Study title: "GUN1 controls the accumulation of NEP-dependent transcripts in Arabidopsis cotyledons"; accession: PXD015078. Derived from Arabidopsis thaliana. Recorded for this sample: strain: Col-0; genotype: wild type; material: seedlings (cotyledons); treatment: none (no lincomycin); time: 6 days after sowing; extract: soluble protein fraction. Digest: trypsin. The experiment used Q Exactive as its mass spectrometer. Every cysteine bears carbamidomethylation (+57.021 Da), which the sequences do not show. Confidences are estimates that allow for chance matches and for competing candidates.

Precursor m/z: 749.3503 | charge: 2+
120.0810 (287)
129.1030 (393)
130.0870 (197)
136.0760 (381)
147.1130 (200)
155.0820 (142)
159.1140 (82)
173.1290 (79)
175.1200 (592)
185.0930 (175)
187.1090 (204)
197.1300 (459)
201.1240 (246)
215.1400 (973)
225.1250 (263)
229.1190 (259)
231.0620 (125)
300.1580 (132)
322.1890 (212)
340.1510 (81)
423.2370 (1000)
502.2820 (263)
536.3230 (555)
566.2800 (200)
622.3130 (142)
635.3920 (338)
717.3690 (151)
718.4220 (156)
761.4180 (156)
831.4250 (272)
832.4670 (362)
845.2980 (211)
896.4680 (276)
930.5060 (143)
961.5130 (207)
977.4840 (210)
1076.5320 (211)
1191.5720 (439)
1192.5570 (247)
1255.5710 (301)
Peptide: EIDDENM[Oxidation]VITFR (near certain)
Mods: oxidation on M7; Monoisotopic mass: 1496.6817 Da; Precursor error: +2.9 ppm; Matched intensity: 59%; Bond coverage: 7 of 11; Protein: MLP-like protein 329 (MLP329, Q9ZVF2); Protein positions: 74-85; Measured neutral mass: 1496.686 Da; Residues the ladder does not order: E1-I2, D3-E5, N6-M7
Peaks accounted for: y_3 = 423.2370 | a_2 = 215.1400 | y_1 = 175.1200 | y_4 = 536.3230 | y_10-CH4SO = 1191.5720 | y_7-CH4SO = 832.4670 | y_5 = 635.3920 | y_10 = 1255.5710 | imm(F) = 120.0810 | y_7 = 896.4680 | b_2-H2O = 225.1250 | internal ID = 229.1190 | internal ID-CO = 201.1240 | y_2 = 322.1890 | b_7-H2O = 845.2980 | y_8-CH4SO = 961.5130 | internal DD = 231.0620 | b_3-H2O = 340.1510